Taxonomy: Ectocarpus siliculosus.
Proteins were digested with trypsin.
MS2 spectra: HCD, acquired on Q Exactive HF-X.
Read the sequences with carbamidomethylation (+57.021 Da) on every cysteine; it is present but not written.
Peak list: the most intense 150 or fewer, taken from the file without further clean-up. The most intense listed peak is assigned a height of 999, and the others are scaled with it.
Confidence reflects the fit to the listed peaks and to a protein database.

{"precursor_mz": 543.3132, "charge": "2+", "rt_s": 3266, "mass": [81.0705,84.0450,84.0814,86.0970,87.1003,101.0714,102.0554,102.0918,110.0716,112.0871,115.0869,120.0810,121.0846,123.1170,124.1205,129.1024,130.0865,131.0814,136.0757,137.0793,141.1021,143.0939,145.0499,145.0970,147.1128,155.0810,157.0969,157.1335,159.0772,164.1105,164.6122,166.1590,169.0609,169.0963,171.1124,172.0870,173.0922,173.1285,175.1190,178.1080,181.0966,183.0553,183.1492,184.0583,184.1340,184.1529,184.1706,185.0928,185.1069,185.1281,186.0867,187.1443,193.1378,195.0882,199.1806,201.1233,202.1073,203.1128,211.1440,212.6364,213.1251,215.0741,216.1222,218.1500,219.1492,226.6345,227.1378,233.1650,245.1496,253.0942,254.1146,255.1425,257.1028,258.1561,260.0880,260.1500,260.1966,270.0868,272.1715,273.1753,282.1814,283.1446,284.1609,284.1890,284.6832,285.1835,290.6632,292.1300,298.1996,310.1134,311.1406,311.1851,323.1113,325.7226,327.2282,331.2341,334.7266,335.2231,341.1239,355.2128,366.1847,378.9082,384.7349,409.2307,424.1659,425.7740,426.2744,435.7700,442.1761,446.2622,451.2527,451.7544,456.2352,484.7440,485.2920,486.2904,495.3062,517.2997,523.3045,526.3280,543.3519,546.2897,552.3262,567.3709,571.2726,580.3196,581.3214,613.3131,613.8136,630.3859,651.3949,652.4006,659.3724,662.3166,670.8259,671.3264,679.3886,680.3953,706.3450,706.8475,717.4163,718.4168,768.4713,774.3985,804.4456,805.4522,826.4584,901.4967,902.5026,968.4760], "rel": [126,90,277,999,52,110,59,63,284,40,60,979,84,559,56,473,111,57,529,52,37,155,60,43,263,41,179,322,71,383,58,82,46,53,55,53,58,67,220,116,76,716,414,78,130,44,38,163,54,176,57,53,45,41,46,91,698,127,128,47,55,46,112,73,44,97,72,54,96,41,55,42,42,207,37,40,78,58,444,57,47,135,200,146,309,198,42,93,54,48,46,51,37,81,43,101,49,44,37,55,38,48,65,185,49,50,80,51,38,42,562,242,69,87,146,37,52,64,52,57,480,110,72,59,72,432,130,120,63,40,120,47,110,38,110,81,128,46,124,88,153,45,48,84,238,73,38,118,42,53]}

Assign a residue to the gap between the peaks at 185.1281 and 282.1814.
The step is 97.0533; proline (P) has residue mass 97.0528 and matches it.

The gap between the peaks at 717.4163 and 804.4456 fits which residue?
A gap of 87.0293 fits serine (S), residue mass 87.0320.

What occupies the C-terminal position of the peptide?
Residue: lysine (K).

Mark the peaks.
ion	m/z
imm K-NH3	84.0814
imm L/I	86.0970
imm L/I 13C	87.1003
y1-H2O	129.1024
y1-NH3	130.0865
y1	147.1128
a2	157.1335
b2	185.1281
y2-NH3	201.1233
y2	218.1500
b3	282.1814
y3	331.2341
y4	446.2622
y9(2+)	451.2527
y9(2+) 13C	451.7544
y5	517.2997
internal-PSSLAD	571.2726
y6	630.3859
y7	717.4163
y7 13C	718.4168
y8	804.4456
y8 13C	805.4522
y9	901.4967
y9 13C	902.5026

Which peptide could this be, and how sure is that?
{"LAPSSLADIAK": "99%"}

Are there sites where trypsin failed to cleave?
None.

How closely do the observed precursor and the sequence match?
Against the calculated m/z of 543.3137, the error is -0.9 ppm.

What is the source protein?
Phospholipid scramblase (Esi_0086_0057, D7G7Z9), residues 469 to 479.